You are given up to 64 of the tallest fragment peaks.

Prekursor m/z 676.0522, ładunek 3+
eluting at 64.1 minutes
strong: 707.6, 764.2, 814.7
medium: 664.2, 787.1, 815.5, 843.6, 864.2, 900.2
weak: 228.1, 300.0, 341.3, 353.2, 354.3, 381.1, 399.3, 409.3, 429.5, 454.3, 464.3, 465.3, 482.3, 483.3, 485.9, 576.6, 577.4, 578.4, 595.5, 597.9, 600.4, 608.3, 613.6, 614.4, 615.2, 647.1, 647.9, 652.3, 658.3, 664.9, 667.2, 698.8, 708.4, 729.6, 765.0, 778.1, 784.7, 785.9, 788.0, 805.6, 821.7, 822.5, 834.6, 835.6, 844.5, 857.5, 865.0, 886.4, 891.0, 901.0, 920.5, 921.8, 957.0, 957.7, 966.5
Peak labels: 857.5 y8, 707.6 y14 2+, 764.2 y15 2+, 814.7 y16 2+, 864.2 y17 2+, 482.3 b5-H2O, 483.3 b5-H2O M+1
Suggested sequence: EGLVTLGEGTVIPDKVTIGK
Probability: 99%
Alternative assignments: none
Intensity explained: 47%
Backbone bonds with an ion: 5 of 19
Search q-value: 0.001
Species: Butyrivibrio fibrisolvens
Neutral mass: 2025.135 Da

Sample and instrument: Conditions of this sample: medium: YCFA medium. For digestion, trypsin was used. Precursor fragmentation: CID. MS2 resolution: low (0.5 m/z tolerance).